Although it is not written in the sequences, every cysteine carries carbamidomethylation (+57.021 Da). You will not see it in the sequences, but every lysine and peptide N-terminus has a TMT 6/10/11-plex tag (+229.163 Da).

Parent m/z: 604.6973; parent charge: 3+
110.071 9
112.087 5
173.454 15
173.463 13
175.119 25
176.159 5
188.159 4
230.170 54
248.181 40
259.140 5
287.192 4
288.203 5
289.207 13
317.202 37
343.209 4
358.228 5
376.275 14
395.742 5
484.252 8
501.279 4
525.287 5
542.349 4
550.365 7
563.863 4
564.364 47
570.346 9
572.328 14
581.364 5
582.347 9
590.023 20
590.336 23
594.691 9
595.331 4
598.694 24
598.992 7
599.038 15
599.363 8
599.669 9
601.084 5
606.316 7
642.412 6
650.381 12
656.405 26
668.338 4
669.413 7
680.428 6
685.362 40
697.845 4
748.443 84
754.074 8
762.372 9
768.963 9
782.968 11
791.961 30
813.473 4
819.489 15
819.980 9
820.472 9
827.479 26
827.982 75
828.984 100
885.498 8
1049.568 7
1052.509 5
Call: SPVGVTKPSPQTR
Assignment confidence: 99%
Mods: only the fixed ones; Chemical formula: C74[13C]8H140N20[15N]2O23; Calculated mass: 1811.0671 Da; Bonds covered: 8 of 12; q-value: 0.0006; Source protein: IQ domain-containing protein N (IQCN, Q9H0B3); Protein positions: 484-496; Observed mass: 1811.070 Da; Order not fixed by the main ion series: P2-V3, T6-K7, P8-S9, P10-Q11
Ions assigned: 112.087 = imm. R-NH3, 175.119 = y1, 230.170 = tag ion, 259.140 = y2-NH3, 289.207 = a1, 317.202 = b1, 484.252 = y4-NH3, 501.279 = y4, 542.349 = a4, 564.364 = b7(2+), 570.346 = b4, 598.694 = prec-H2O(3+), 650.381 = y10(2+), 656.405 = b9(2+), 668.338 = y6-NH3, 669.413 = b5, 685.362 = y6, 748.443 = y12(2+), 768.963 = b11(2+), 819.489 = b12(2+)

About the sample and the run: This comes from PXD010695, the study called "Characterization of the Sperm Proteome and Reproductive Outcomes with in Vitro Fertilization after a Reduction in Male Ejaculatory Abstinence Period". The sample under study is from Homo sapiens. Sample conditions: material: sperm from semen; clinical group: normal. Enzyme: trypsin. Acquisition: HCD on Orbitrap Fusion.